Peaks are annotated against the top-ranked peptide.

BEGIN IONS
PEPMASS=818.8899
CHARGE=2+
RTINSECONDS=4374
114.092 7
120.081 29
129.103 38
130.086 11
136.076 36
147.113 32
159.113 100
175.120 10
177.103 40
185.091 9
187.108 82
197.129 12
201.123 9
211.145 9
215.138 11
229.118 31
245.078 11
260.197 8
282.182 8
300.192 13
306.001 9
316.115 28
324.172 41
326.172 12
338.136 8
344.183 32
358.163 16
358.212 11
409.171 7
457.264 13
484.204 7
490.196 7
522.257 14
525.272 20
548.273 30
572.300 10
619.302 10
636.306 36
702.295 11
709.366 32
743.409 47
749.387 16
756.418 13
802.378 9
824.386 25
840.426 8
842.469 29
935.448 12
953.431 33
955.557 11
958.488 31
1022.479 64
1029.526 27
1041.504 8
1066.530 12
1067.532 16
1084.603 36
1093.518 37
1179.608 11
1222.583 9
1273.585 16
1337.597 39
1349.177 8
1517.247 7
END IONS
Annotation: y1-H2O at 129.103, y1-NH3 at 130.086, y1 at 147.113, a2 at 159.113, b2 at 187.108, y2 at 260.197, b3-H2O at 282.182, b3 at 300.192, int DEA at 316.115, int IDE at 358.163, int LNM[+15.9949]D at 490.196, y4 at 522.257, y5 at 636.306, y6 at 749.387, y8 at 935.448, y9-CH4SO at 958.488, y9 at 1022.479, y10-CH4SO at 1029.526, y10 at 1093.518, y11 at 1222.583, y12-CH4SO at 1273.585, y12 at 1337.597
Candidates: {"SVIDEASDALNM[+15.9949]DLK": "99%"}
Chemical formula: C67H113N17O28S
Calculated monoisotopic mass: 1635.7662 Da
Mass error: -0.6 ppm
Explained intensity: 47%
Protein match: Malonyl CoA-acyl carrier protein transacylase (fabD, Q18B46)

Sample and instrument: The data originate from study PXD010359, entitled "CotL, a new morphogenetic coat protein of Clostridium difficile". The sample under study is from Clostridioides difficile 630. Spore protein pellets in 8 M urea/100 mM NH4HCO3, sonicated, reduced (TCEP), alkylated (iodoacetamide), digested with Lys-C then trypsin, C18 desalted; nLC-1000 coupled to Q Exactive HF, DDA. Conditions of this sample: strain: 630; material: spores; extract: total spore proteins, urea 8 M. The protein sample was treated with trypsin for digestion. Peptides were fragmented with HCD and the spectra were recorded on Q Exactive HF.